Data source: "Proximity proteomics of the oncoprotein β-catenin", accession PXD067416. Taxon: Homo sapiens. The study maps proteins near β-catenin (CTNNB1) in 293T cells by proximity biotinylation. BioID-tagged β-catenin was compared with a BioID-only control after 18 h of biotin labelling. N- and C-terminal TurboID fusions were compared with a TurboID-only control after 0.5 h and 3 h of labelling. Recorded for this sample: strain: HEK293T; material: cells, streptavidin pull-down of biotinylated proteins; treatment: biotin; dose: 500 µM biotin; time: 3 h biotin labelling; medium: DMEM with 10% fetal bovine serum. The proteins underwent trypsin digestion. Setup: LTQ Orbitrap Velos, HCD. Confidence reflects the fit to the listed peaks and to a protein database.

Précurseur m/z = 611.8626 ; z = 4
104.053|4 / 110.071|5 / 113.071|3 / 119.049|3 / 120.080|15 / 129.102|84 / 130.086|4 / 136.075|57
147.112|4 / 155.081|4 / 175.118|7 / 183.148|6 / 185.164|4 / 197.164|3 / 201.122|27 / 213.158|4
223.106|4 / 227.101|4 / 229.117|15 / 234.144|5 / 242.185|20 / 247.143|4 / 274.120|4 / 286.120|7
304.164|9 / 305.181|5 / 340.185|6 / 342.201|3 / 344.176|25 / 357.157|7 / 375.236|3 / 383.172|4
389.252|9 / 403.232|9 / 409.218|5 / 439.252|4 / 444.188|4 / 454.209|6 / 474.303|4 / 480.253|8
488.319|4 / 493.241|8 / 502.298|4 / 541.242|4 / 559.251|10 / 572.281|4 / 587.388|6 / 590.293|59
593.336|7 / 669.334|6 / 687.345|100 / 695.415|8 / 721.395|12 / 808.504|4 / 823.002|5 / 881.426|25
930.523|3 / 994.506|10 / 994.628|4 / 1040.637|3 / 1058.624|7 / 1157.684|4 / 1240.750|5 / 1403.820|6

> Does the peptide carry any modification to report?
No, none.

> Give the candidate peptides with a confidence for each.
{"IKFVVKKPELVISYLPPGMASK": 0.99}

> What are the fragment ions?
104.053  imm M
120.080  imm F
129.102  y1-H2O
130.086  y1-NH3
136.075  imm Y
147.112  y1
155.081  int(PG)
185.164  int(LV-CO)
201.122  int(IS)
213.158  int(LV)
227.101  int(PE)
234.144  y2
242.185  b2
247.143  int(FV)
286.120  int(PGM)
305.181  y3
340.185  int(PEL)
342.201  int(ELV)
344.176  y7 2+
357.157  int(PGMA)
375.236  int(KFV)
383.172  int(PPGM)
389.252  b3
439.252  int(PELV)
444.188  int(PGMAS)
454.209  int(PPGMA)
474.303  int(KFVV)
488.319  b4
493.241  y5
541.242  int(PPGMAS)
572.281  y6-H2O
587.388  b5
590.293  y6
669.334  y7-H2O
687.345  y7
823.002  b14 2+

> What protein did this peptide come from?
General transcription factor II-I (GTF2I, P78347), residues 639 to 660.

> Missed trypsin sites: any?
The sequence shows 2: after K2 and K6.

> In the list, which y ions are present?
y1, y2, y3, y5, y6 and y7.